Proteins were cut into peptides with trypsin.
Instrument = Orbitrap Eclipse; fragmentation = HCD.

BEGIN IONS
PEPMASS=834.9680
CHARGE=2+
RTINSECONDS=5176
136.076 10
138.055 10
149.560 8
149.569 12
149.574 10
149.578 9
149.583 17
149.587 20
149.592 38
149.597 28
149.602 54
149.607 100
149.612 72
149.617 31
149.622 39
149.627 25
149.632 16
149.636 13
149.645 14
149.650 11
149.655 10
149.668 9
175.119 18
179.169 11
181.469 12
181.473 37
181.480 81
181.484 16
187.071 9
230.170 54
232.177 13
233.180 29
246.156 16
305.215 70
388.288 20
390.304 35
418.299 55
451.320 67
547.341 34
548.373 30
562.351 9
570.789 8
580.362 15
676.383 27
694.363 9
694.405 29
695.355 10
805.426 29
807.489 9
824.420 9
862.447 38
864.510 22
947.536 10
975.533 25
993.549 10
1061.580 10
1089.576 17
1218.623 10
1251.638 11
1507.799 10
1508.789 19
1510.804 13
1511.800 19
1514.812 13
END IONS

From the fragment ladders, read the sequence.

The precursor m/z of 834.9680 at charge 2+ translates to a neutral mass of 1667.921 Da.

Series: y; read from: C-terminus; start: water plus a proton (19.018):
y1 451.320: +432.302 = K(+304.21)
y2 580.362: +129.042 = E
y3 694.405: +114.043 = N
y4 807.489: +113.084 = L/I
y5 864.510: +57.021 = G
y6 993.549: +129.039 = E
y8 1251.638: +258.089 = a gap consistent with E + E
Beyond the last y ion, up to the whole peptide (MH+): 417.29 = L/I with the terminal +304.21

Series: b; read from: N-terminus; start: a proton (1.007):
b1 418.299: +417.292 = L/I with the terminal +304.21
b2 547.341: +129.042 = E
b3 676.383: +129.042 = E
b4 805.426: +129.043 = E
b5 862.447: +57.021 = G
b6 975.533: +113.086 = L/I
b7 1089.576: +114.043 = N
b8 1218.623: +129.047 = E
Final b -> MH+ less water: 432.30 = K(+304.21)

Record: peptide (tmtpro)-IEEEGLNEK(tmtpro), matched; mass 1667.923 Da, calculated. Telling L from I takes more than these masses.

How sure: 99%
Annotated peaks:
451.320: y1
580.362: y2
694.405: y3
807.489: y4
864.510: y5
993.549: y6
1251.638: y8
418.299: b1
547.341: b2
676.383: b3
805.426: b4
862.447: b5
975.533: b6
1089.576: b7
1218.623: b8
562.351: y2-H2O
390.304: a1
947.536: a6
1061.580: a7
305.215: tag ion